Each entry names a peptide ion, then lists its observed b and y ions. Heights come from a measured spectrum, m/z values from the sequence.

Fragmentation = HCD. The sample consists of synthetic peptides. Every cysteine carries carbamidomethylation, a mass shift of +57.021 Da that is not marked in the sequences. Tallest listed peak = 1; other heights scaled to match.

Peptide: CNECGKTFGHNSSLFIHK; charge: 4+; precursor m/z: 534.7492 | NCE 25
[147.1128 0.35] y1
[272.6657 0.10] y4²⁺
[275.0808 0.15] b2
[284.1717 0.40] y2
[397.2558 0.09] y3
[397.8272 0.33] b10³⁺
[404.1234 0.09] b3
[435.8415 1.00] b11³⁺
[463.2421 0.13] y12³⁺
[464.8522 0.58] b12³⁺
[473.2613 0.15] y8²⁺
[524.9476 0.12] y14³⁺
[544.3242 0.62] y4
[570.3015 0.27] y10²⁺
[578.2911 0.35] y15³⁺
[596.2371 0.38] b10²⁺
[621.3053 0.76] y16³⁺
[643.8356 0.35] y11²⁺
[657.4083 0.12] y5
[659.3196 0.86] y17³⁺
[663.9613 0.15] b17³⁺
[694.3595 0.64] y12²⁺
[744.4403 0.35] y6
[796.8326 0.14] b14²⁺
[831.4723 0.42] y7
[870.3669 0.36] b15²⁺
[926.9089 0.28] b16²⁺
[945.5153 0.15] y8

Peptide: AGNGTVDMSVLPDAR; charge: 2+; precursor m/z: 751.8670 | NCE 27
[129.0659 0.02] b2
[175.1190 0.09] y1
[243.1088 0.03] b3
[246.1561 0.39] y2
[300.1302 0.08] b4
[361.1830 0.04] y3
[401.1779 0.07] b5
[458.2358 0.98] y4
[500.2463 0.07] b6
[571.3198 0.50] y5
[615.2733 0.08] b7
[670.3882 0.22] y6
[757.4203 0.57] y7
[833.3458 0.03] b9
[888.4608 0.39] y8
[1003.4877 1.00] y9
[1045.4983 0.08] b11
[1102.5562 0.51] y10
[1203.6038 0.12] y11
[1260.6252 0.12] y12

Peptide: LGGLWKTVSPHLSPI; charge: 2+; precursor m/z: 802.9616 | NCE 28
[229.1547 0.55] y2
[316.1867 0.28] y3
[428.2580 0.07] b8²⁺
[527.2977 0.17] b5
[588.8298 0.43] b11²⁺
[645.3719 0.40] b12²⁺
[663.3824 0.08] y6
[688.8879 1.00] b13²⁺
[689.3981 0.60] y12²⁺
[750.4145 0.09] y7
[855.5087 0.10] b8
[942.5407 0.10] b9
[950.5306 0.10] y9
[1078.6255 0.08] y10
[1176.6523 0.08] b11
[1289.7365 0.20] b12
[1376.7686 0.20] b13
[1377.7889 0.07] y12

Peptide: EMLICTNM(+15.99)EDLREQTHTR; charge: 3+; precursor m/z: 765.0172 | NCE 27
[175.1190 0.11] y1
[207.1164 0.06] y3²⁺
[261.0904 0.21] b2
[374.1744 0.15] b3
[520.7834 0.07] y8²⁺
[773.3574 0.17] y12²⁺
[823.8812 0.35] y13²⁺
[903.8965 1.00] y14²⁺
[960.4385 0.40] y15²⁺
[1016.9806 0.25] y16²⁺

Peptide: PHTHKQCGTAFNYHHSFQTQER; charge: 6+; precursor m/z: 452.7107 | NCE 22
[175.1190 0.17] y1
[235.1190 0.10] b2
[267.1375 0.17] y4²⁺
[304.1616 0.71] y2
[432.2201 0.90] y3
[448.2170 0.48] y7²⁺
[524.2431 0.26] b9²⁺
[533.2678 1.00] y4
[559.7617 0.47] b10²⁺
[606.2744 0.14] b15³⁺
[633.2958 0.15] b11²⁺
[635.2850 0.39] b16³⁺
[661.3264 0.21] y5
[684.3078 0.12] b17³⁺
[690.3173 0.14] b12²⁺
[840.3784 0.09] b14²⁺

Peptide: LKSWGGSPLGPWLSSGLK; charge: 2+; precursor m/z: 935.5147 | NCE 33
[147.1128 0.33] y1
[242.1863 0.58] b2
[260.1969 0.10] y2
[317.2183 0.14] y3
[329.2183 0.35] b3
[404.2504 0.25] y4
[491.2824 0.57] y5
[572.3191 0.05] b5
[604.3665 0.28] y6
[716.3726 0.15] b7
[790.4457 0.10] y7
[813.4254 0.05] b8
[878.9727 0.11] y17²⁺
[887.4985 0.45] y8
[926.5094 0.25] b9
[944.5200 0.79] y9
[983.5309 0.09] b10
[1057.6040 0.10] y10
[1154.6569 1.00] y11
[1241.6888 0.18] y12
[1298.7103 0.21] y13
[1355.7318 0.52] y14
[1541.8110 0.14] y15
[1628.8431 0.31] y16